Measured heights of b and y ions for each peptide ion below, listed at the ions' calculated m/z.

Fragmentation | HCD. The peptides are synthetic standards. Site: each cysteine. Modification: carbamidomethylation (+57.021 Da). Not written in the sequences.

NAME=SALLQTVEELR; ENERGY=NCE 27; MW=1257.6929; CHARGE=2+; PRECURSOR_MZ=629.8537
159.076 = 15.5 b2 / 175.119 = 6.9 y1
272.160 = 97.2 b3 / 288.203 = 9.4 y2
323.182 = 0.8 y5++ / 385.245 = 22.2 b4
417.246 = 8.2 y3 / 437.735 = 6.9 y7++
494.277 = 7.8 y8++ / 513.303 = 5.4 b5
546.288 = 24.5 y4 / 550.819 = 5.6 y9++
586.338 = 1.3 y10++ / 614.351 = 3.5 b6
645.357 = 26.3 y5 / 713.419 = 0.8 b7
746.404 = 80.3 y6 / 874.463 = 100.0 y7
971.504 = 1.8 b9 / 987.547 = 48.3 y8
1100.631 = 8.4 y9

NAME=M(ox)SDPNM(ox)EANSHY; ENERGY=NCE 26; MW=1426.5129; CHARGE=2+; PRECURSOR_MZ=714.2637
182.081 = 0.4 y1 / 235.075 = 65.3 b2
319.140 = 8.4 y2 / 350.102 = 68.6 b3
406.172 = 10.5 y3 / 447.154 = 2.4 b4
491.190 = 2.1 y8++ / 520.215 = 17.2 y4
539.717 = 70.8 y9++ / 561.197 = 5.0 b5
591.252 = 21.1 y5 / 597.230 = 32.9 y10++
623.727 = 11.5 b11++ / 640.746 = 2.8 y11++
708.233 = 7.6 b6 / 720.295 = 19.8 y6
837.275 = 5.6 b7 / 867.330 = 12.0 y7
908.312 = 6.7 b8 / 981.373 = 8.5 y8
1022.355 = 2.9 b9 / 1078.426 = 100.0 y9
1109.387 = 2.6 b10 / 1193.453 = 24.8 y10
1280.485 = 7.0 y11

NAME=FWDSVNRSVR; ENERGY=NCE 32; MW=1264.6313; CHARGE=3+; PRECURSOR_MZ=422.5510
175.119 = 18.8 y1 / 259.164 = 1.0 y4++
274.187 = 1.3 y2 / 316.185 = 2.1 y5++
334.155 = 2.8 b2 / 361.219 = 4.2 y3
365.720 = 2.5 y6++ / 409.236 = 71.2 y7++
466.749 = 100.0 y8++ / 559.789 = 66.1 y9++
631.363 = 5.3 y5 / 817.464 = 0.5 y7
932.491 = 0.3 y8

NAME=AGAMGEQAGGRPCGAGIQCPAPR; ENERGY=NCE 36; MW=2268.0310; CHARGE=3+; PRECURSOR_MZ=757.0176
129.066 = 16.1 b2 / 175.119 = 7.0 y1
200.103 = 40.8 b3 / 272.172 = 5.9 y2
440.262 = 13.0 y4 / 600.292 = 8.4 y5
642.303 = 7.5 y12++ / 728.351 = 11.0 y6
748.864 = 5.8 y14++ / 777.375 = 44.9 y15++
812.893 = 51.2 y16++ / 876.923 = 42.4 y17++
898.456 = 11.2 y8 / 941.444 = 19.3 y18++
969.955 = 100.0 y19++ / 1026.515 = 8.3 y10
1035.475 = 19.7 y20++ / 1099.504 = 5.0 y22++
1186.546 = 3.7 y11 / 1283.598 = 26.9 y12